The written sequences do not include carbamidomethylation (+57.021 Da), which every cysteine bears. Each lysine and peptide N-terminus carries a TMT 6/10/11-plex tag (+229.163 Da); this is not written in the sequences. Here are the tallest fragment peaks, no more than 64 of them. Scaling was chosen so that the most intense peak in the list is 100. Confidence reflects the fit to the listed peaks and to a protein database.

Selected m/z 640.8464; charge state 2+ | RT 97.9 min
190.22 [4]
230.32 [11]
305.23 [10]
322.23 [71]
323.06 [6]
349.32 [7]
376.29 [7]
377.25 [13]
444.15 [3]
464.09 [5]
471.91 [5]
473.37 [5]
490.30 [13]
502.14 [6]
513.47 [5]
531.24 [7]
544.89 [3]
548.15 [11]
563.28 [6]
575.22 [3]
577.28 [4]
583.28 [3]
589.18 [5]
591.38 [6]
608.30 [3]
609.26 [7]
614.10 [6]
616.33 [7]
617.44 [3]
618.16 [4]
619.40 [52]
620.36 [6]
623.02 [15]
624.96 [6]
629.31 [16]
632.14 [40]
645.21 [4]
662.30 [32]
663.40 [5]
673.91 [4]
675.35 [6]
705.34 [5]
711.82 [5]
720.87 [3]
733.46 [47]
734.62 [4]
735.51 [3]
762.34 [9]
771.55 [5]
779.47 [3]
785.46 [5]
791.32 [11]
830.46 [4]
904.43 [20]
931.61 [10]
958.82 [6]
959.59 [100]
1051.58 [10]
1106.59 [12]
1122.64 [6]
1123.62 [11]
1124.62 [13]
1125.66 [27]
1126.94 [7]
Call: FLENPEFR
P(correct): 99%
Lower-ranked matches: n/a
Elemental formula: C57[13C]4H90N13[15N]O16; Error: +1.5 ppm; Matched intensity: 64%; Backbone bonds with an ion: 7 of 7; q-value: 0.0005; Source protein: Glutamine synthetase (PAPYR_4158, A0ABQ8USP6); Precursor neutral mass: 1279.678 Da; Order not fixed by the main ion series: none
Ion assignments: 322.23: y2 | 548.15: y4 | 662.30: y5 | 791.32: y6 | 904.43: y7 | 377.25: b1 | 490.30: b2 | 619.40: b3 | 733.46: b4 | 830.46: b5 | 959.59: b6 | 1106.59: b7 | 305.23: y2-17 | 531.24: y4-17 | 645.21: y5-17 | 349.32: a1 | 591.38: a3 | 931.61: a6 | 632.14: parent-18^2+ | 620.36: b3 isotope | 663.40: y5 isotope | 734.62: b4 isotope

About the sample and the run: The sample was prepared from Paratrimastix pyriformis. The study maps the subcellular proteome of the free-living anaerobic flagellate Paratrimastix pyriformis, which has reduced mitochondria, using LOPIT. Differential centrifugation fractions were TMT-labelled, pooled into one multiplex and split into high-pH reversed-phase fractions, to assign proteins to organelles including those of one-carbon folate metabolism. Sample conditions: material: cells; tmt channels: differential centrifugation subcellular fractions (LOPIT). The proteins underwent trypsin digestion. Setup: Orbitrap Fusion, CID. Fragment tolerance: 0.5 m/z.